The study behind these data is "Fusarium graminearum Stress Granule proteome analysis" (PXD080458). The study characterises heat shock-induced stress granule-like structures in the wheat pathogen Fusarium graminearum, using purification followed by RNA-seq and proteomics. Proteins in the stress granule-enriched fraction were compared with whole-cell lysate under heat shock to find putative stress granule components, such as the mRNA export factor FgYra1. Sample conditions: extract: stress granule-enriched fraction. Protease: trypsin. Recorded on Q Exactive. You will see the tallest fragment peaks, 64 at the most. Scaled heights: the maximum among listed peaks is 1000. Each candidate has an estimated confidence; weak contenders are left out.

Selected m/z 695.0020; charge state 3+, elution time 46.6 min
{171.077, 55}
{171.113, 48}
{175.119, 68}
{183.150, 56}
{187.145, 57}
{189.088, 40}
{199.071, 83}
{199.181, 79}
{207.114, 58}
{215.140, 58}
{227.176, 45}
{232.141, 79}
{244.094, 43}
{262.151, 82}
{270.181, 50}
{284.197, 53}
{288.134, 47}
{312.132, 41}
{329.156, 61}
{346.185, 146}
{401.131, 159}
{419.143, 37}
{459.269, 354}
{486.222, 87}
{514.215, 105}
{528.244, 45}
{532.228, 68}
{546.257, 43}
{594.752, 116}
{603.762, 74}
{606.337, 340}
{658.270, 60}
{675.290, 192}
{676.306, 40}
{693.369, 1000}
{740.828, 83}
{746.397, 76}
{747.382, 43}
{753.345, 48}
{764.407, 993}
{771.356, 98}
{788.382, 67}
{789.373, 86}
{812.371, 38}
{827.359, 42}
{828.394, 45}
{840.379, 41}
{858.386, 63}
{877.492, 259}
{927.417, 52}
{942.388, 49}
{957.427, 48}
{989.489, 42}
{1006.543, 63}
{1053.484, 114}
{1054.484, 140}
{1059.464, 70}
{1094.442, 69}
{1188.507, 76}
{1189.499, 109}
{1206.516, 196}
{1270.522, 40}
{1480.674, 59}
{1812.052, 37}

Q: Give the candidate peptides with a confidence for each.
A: ESSDIKESSNELASFINGR
How sure: 99%
Not ruled out: none in contention

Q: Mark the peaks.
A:
m/z 175.119: y1
m/z 189.088: a2
m/z 199.071: b2-H2O
m/z 232.141: y2
m/z 244.094: int(NE)
m/z 329.156: y3-NH3
m/z 346.185: y3
m/z 401.131: b4-H2O
m/z 419.143: b4
m/z 459.269: y4
m/z 514.215: b5-H2O
m/z 532.228: b5
m/z 594.752: b11-H2O 2+
m/z 603.762: b11 2+
m/z 606.337: y5
m/z 693.369: y6
m/z 746.397: y7-H2O
m/z 747.382: y7-NH3
m/z 764.407: y7
m/z 771.356: b7-H2O
m/z 858.386: b8-H2O
m/z 877.492: y8
m/z 1006.543: y9
m/z 1059.464: b10-H2O
m/z 1188.507: b11-H2O
m/z 1189.499: b11-NH3
m/z 1206.516: b11

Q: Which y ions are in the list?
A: y1, y2, y3, y4, y5, y6, y7, y8 and y9.

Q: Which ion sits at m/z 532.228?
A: For m/z 532.228, the assignment is b5: the first 5 residues (ESSDI), charge 1+.

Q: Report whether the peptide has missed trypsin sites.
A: Count: 1. Location: after K6.